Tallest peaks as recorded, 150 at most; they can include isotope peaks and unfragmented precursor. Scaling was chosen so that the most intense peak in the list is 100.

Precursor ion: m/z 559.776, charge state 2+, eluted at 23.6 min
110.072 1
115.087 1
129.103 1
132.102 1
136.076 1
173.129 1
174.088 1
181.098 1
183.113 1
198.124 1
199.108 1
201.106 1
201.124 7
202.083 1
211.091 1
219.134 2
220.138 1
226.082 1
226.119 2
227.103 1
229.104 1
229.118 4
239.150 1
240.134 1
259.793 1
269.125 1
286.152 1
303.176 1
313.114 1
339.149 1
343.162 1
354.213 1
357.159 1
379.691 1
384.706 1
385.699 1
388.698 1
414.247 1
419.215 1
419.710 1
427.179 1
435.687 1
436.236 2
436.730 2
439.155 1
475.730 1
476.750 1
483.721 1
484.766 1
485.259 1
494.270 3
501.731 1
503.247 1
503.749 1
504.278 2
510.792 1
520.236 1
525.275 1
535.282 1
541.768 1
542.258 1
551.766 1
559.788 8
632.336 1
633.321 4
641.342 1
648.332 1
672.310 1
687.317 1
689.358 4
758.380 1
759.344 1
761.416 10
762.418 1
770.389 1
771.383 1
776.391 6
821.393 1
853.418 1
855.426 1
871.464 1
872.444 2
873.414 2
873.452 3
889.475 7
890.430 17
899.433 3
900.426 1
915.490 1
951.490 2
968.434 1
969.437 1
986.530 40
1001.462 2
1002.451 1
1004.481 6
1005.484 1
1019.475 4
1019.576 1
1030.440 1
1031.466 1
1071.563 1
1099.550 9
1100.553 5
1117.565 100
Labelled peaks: y1 at 132.10; y2 at 219.13; y4 at 504.28; y5 at 632.34; y6 at 689.36; y7 at 776.39; y7++ at 388.70; y8 at 890.43; y9 at 1019.48; b2 at 229.12; b3 at 343.16; y7-H2O at 758.38; y7-H2O++ at 379.69; y8-NH3 at 873.41; y9-H2O at 1001.46; y9-NH3 at 1002.45; y9-NH3++ at 501.73; a2 at 201.12; y2 isotope at 220.14
Putative peptide: VENSGQRESL
Reliability: 99%
Next best: -
Mods: none | Bonds covered: 8 of 9 | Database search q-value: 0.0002 | Source protein: Deoxynucleotidyltransferase terminal-interacting protein 2 (DNTTIP2, Q5QJE6) | Measured neutral mass: 1117.537 Da | Order not shown by the fragments: R7-E8

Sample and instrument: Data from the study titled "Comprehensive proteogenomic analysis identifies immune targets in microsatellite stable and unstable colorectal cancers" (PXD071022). The specimen is from Homo sapiens. Experimental condition: material: primary tumor tissue (large intestine); clinical group: colorectal adenocarcinoma; extract: HLA class I peptides (W6/32 immunoprecipitation). The peptides were measured without protease digestion. Acquisition instrument: Orbitrap Ascend.